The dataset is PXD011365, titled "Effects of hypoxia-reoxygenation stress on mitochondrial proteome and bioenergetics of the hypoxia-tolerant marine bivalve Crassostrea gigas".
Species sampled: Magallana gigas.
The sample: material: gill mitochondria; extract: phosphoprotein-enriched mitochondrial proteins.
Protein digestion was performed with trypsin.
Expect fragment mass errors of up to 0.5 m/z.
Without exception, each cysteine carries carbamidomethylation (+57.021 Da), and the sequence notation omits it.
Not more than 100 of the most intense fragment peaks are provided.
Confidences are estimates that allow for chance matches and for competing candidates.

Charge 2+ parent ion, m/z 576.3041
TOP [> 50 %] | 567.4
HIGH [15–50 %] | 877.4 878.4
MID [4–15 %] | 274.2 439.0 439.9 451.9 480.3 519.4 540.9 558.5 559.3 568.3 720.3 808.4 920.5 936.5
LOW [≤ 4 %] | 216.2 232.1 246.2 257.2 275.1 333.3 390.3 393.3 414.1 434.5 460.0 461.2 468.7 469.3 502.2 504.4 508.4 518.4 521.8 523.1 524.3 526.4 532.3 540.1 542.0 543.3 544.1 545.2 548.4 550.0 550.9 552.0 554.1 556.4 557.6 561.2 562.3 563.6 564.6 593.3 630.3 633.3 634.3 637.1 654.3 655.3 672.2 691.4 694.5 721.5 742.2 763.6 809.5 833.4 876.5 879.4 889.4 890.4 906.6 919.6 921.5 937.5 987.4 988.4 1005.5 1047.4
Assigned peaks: y4 = 480.3 | y5 +I = 593.3 | y6 +T = 694.5 | y7 +N = 808.4 | y8 +Q = 936.5 | y9²⁺ +T = 519.4 | b9 = 1005.5 | b6-H2O = 654.3 | prec-H2O²⁺ = 567.4 | y7+i = 809.5 | y8+i = 937.5
Candidates:
- NTQNTISFVK, 0.99
PTMs: none; Molecular formula: C50H82N14O17; Bonds covered: 7 of 9; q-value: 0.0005